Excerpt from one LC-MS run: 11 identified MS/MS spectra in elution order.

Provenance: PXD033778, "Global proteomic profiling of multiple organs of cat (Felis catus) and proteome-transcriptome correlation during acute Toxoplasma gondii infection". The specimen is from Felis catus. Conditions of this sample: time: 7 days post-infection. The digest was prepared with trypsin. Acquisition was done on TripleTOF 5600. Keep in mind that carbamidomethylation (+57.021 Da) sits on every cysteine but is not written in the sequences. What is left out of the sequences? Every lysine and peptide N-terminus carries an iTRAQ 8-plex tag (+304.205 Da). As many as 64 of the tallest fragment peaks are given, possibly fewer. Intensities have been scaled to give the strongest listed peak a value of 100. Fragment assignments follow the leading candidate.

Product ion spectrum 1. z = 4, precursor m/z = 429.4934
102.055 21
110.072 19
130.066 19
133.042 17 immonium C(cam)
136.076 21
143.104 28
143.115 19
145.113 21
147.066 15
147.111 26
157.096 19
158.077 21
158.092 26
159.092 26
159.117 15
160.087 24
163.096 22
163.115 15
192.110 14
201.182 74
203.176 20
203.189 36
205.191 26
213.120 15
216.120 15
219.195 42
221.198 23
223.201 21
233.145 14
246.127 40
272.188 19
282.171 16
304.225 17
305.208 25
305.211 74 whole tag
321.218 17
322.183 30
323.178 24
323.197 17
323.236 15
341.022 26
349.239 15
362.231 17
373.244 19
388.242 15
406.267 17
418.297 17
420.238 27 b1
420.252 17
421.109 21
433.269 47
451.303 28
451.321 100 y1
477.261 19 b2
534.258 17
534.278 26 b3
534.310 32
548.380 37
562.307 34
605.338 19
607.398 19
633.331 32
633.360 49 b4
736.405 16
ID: DGGVCLLSGTK
Conf.: 90%
Calculated monoisotopic mass: 1713.9545 Da; Precursor error: -5.8 ppm; Bond coverage: 5 of 10; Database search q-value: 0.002; Organism: Felis catus; Residues the ladder does not order: C5-T10

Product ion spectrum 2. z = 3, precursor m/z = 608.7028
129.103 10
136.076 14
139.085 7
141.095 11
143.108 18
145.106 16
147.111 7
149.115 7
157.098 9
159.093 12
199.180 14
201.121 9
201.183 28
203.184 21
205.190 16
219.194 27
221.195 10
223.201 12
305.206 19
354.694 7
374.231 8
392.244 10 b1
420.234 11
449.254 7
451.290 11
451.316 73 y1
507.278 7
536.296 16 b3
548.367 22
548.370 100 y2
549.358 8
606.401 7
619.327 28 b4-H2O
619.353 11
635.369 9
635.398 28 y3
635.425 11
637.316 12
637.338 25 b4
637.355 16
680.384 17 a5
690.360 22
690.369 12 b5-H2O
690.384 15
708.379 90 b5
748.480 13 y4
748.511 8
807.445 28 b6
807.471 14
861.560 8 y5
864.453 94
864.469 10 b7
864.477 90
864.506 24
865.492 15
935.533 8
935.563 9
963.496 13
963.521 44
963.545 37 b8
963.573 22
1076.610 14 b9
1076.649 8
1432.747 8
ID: SGSTAVGVLISPK
Conf.: 99%
Calculated monoisotopic mass: 1823.0978 Da; Precursor error: -6.1 ppm; Bond coverage: 11 of 12; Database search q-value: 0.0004; Organism: Felis catus; Residues the ladder does not order: G2-S3

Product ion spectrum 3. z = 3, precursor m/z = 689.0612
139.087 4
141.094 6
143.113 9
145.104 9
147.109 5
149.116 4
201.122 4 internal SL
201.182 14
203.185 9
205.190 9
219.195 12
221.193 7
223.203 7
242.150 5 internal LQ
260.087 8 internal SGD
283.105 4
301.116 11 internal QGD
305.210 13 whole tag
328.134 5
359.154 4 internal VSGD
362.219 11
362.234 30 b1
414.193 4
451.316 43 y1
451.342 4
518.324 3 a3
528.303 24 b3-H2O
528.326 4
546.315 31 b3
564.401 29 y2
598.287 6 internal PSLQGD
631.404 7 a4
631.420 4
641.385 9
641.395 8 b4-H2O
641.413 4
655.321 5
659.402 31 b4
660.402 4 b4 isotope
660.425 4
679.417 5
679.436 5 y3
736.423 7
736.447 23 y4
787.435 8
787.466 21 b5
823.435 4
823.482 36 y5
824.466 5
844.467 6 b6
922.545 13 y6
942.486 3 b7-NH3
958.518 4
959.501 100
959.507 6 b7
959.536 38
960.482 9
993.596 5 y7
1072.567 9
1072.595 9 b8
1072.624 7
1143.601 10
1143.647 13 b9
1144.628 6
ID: GPSLQGDLAVSGDIK
Conf.: 99%
Calculated monoisotopic mass: 2064.1676 Da; Precursor error: -2.8 ppm; Bond coverage: 13 of 14; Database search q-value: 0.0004; Organism: Felis catus; Residues the ladder does not order: P2-S3

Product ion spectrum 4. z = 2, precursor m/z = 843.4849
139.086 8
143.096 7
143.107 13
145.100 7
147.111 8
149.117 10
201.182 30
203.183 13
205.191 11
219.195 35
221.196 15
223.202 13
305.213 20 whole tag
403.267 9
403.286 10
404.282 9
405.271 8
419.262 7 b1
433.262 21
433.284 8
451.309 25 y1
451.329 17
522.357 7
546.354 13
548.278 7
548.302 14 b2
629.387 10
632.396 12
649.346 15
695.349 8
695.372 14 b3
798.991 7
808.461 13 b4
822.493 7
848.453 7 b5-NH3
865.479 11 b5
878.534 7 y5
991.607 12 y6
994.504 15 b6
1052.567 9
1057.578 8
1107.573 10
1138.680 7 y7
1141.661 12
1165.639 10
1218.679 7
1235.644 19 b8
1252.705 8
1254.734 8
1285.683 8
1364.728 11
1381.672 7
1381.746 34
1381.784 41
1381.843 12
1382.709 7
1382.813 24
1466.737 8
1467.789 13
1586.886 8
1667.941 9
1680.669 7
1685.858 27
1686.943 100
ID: NEFLGELQK
Conf.: 99%
Calculated monoisotopic mass: 1684.9609 Da; Precursor error: -3.4 ppm; Bond coverage: 7 of 8; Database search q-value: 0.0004; Residues the ladder does not order: L7-Q8

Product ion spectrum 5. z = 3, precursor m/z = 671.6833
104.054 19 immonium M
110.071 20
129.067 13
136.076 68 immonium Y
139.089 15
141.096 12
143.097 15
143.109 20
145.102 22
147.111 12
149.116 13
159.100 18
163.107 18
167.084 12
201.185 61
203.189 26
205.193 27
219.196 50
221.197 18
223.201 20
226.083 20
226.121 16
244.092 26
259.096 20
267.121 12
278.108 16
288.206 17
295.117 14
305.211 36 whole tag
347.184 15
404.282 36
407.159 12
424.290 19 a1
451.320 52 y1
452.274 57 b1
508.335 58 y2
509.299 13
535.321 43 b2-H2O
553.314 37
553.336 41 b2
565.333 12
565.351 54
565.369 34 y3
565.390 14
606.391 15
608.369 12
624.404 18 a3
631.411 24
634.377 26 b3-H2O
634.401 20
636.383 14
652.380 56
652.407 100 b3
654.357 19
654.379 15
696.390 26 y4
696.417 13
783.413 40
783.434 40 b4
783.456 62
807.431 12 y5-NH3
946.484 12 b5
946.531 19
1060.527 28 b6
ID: FTVMYNEQMGGK
Conf.: 99%
Calculated monoisotopic mass: 2012.0321 Da; Precursor error: -2.0 ppm; Bond coverage: 10 of 11; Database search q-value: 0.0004; Organism: Felis catus; Residues the ladder does not order: E7-Q8

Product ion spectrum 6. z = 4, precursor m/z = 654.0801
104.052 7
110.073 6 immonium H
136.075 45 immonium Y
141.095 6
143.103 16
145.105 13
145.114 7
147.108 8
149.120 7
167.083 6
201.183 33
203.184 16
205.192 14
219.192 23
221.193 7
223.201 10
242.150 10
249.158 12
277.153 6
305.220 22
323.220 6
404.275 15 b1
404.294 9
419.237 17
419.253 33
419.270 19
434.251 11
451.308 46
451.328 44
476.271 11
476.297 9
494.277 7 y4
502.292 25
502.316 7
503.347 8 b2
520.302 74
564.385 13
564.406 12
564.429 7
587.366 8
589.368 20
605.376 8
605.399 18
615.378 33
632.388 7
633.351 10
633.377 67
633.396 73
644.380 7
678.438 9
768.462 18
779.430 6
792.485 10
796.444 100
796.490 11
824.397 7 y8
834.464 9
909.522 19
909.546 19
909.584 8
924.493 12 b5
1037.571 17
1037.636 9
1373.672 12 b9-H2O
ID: VVCFNHDNTLLATGGTDGYVR
Conf.: 90%
Calculated monoisotopic mass: 2612.2960 Da; Precursor error: -1.8 ppm; Bond coverage: 5 of 20; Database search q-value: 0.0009; Organism: Felis catus; Residues the ladder does not order: C3-N5, H6-T13, G14-D17, G18-R21

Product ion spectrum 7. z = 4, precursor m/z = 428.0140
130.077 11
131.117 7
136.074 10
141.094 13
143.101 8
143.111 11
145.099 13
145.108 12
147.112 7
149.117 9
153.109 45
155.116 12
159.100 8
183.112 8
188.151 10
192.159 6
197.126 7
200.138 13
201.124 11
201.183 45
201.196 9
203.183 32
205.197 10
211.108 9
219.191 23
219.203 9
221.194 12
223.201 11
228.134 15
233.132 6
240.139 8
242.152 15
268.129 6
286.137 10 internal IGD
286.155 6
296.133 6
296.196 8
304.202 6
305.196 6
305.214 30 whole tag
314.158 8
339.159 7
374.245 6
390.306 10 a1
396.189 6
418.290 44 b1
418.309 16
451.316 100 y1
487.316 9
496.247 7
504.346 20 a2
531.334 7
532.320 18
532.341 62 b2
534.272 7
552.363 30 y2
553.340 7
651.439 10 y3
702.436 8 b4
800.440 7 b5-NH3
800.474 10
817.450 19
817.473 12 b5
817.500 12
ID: LNIGDLQVTK
Conf.: 99%
Calculated monoisotopic mass: 1708.0344 Da; Precursor error: -4.4 ppm; Bond coverage: 7 of 9; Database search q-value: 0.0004; Organism: Felis catus; Residues the ladder does not order: I3-G4, L6-Q7

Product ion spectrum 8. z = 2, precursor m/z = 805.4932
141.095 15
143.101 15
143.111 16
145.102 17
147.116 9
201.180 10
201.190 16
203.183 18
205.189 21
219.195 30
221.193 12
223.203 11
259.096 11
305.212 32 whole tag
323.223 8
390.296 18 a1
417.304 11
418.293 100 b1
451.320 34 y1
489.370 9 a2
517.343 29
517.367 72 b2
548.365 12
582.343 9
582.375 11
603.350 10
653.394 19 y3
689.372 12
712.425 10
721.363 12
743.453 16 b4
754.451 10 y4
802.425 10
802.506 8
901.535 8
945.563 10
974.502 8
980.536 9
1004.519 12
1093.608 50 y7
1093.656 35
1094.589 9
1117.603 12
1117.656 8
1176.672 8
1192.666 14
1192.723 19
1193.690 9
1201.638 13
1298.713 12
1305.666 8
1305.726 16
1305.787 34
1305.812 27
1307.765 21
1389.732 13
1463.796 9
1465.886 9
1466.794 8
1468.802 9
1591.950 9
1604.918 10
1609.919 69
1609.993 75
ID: IVPEITAMK
Conf.: 99%
Calculated monoisotopic mass: 1608.9734 Da; Precursor error: -1.0 ppm; Bond coverage: 6 of 8; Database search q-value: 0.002; Organism: Felis catus; Residues the ladder does not order: P3-E4, A7-M8

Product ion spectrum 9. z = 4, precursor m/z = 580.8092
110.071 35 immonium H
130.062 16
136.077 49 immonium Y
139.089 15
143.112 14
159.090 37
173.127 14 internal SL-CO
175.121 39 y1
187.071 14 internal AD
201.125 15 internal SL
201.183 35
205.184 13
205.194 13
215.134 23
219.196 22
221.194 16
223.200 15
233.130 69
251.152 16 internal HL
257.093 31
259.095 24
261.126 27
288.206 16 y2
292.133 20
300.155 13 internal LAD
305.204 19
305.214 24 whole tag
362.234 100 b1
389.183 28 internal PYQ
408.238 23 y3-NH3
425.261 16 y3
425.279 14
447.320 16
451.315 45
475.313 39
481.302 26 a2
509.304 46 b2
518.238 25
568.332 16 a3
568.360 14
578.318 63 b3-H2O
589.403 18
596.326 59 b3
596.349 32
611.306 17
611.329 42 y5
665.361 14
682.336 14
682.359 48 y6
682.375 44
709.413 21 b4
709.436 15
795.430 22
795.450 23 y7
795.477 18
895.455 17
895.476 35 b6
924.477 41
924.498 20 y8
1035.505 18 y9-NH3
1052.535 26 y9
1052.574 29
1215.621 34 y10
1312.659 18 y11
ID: GFSLADIPYQEIAGEHLR
Conf.: 99%
Calculated monoisotopic mass: 2319.2166 Da; Precursor error: -3.8 ppm; Bond coverage: 15 of 17; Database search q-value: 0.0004; Organism: Felis catus; Residues the ladder does not order: A5-D6, G14-E15

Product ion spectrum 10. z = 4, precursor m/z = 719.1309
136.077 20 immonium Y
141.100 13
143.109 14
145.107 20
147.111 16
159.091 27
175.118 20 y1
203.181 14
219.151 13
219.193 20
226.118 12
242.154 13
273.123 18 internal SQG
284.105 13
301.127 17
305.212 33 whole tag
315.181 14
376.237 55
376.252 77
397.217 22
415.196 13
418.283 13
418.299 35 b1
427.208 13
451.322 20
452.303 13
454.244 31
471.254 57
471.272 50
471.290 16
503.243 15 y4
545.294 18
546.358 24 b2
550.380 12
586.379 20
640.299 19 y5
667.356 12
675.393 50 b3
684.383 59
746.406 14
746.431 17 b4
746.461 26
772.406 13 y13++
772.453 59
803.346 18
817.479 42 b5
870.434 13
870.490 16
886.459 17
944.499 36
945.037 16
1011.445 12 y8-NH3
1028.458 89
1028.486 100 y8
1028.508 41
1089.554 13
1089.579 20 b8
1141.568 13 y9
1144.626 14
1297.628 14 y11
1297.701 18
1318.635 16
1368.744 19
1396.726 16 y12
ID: IQEAASQGLQFVGVIPQYHCPAR
Conf.: 99%
Calculated monoisotopic mass: 2872.4961 Da; Precursor error: -0.6 ppm; Bond coverage: 14 of 22; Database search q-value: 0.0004; Organism: Felis catus; Residues the ladder does not order: S6-G8, L9-Q10, G13-V14, P16-Y18, C20-A22

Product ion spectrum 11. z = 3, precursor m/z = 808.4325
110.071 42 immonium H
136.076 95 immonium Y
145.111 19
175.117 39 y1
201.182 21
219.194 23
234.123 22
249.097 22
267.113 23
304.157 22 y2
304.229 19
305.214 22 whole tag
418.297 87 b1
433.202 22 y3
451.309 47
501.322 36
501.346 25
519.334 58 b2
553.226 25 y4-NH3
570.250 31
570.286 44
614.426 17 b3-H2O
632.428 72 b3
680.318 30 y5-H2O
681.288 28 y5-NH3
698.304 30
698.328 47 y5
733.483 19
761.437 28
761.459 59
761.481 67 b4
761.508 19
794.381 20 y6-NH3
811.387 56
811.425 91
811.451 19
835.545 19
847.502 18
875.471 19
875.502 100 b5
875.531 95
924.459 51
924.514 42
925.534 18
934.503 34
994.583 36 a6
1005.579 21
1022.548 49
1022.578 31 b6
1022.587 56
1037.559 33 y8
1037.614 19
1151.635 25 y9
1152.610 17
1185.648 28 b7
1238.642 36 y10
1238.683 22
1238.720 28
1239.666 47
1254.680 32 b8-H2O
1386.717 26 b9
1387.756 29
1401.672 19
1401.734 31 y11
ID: LTLENFYSNLILQHEER
Conf.: 99%
Calculated monoisotopic mass: 2422.2799 Da; Precursor error: -1.8 ppm; Bond coverage: 13 of 16; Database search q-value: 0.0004; Organism: Felis catus; Residues the ladder does not order: Q13-H14